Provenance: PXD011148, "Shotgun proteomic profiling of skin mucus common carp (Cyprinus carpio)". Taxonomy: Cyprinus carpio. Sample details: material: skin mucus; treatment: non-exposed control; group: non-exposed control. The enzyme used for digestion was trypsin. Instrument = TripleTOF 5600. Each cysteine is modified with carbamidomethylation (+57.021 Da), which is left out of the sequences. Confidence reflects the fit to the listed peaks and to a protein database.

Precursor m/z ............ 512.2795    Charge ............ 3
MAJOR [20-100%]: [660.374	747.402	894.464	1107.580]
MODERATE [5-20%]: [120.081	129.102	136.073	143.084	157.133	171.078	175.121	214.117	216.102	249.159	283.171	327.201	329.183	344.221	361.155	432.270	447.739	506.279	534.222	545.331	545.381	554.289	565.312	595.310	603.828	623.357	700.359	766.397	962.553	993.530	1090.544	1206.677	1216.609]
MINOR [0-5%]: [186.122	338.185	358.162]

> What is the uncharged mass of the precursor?
The value is 1533.817 Da, the product of (m/z − 1.00728) and 3.

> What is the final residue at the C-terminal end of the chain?
Arginine, i.e. R.

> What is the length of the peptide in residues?
It contains 13 residues.

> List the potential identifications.
NTLVNVFSDIKER
P(correct): 0.99
Other contenders: nothing close

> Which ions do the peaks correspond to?
175.121 → y1
545.331 → y4
660.374 → y5
747.402 → y6
894.464 → y7
447.739 → y7^2
993.530 → y8
1107.580 → y9
554.289 → y9^2
603.828 → y10^2
216.102 → b2
329.183 → b3
1090.544 → y9-NH3
595.310 → y10-NH3^2
623.357 → b6-H2O
506.279 → parent-H2O^3
214.117 → int VN
327.201 → int LVN
120.081 → Imm-F

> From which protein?
SNTX thioredoxin-like domain-containing protein (A0A8C2EPU5), residues 296 to 308; the same sequence is also encoded elsewhere (other genes: 4).

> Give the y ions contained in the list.
y1, y4, y5, y6, y7, y8, y9 and y10.

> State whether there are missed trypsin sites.
Uncut after K11; total 1.